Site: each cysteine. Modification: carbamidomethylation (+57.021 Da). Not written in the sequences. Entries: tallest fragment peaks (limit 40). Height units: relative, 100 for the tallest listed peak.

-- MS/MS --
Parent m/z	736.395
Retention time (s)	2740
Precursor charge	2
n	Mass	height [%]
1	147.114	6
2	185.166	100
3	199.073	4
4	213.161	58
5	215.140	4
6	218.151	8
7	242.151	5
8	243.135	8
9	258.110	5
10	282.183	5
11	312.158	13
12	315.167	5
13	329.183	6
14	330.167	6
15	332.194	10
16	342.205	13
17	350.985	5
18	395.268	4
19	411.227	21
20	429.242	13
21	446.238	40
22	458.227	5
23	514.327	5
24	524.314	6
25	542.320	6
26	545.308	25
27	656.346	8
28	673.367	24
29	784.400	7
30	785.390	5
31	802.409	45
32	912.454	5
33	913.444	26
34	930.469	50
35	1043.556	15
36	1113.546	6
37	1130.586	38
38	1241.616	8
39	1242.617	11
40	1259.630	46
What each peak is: y1+ 147.114 | y2+ 218.151 | y3+ 332.194 | y4+ 446.238 | y5+ 545.308 | y6+ 673.367 | y7+ 802.409 | y8+ 930.469 | y9+ 1043.556 | y10+ 1130.586 | y11+ 1259.630 | b2+ 213.161 | b3+ 342.205 | b4+ 429.242 | b5+ 542.320 | y3-NH3+ 315.167 | y6-NH3+ 656.346 | y7-H2O+ 784.400 | y7-NH3+ 785.390 | y8-H2O+ 912.454 | y8-NH3+ 913.444 | y11-H2O+ 1241.616 | b4-H2O+ 411.227 | b5-H2O+ 524.314 | a2+ 185.166 | a5+ 514.327 | int. IE-CO 215.140 | int. LQ 242.151 | int. IE 243.135 | int. QE 258.110 | int. IES-H2O 312.158 | int. SLQ 329.183 | int. IES 330.167 | int. ESLQ 458.227 | y11-H2O+ isotope 1242.617
Plausible peptides:
* VIESLQEQVNNAK (confidence 0.99)
Intensity explained: 96%
Backbone bonds with an ion: 11 of 12
Observed mass: 1470.775 Da

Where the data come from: The sample material stems from Homo sapiens. Frag. method: HCD.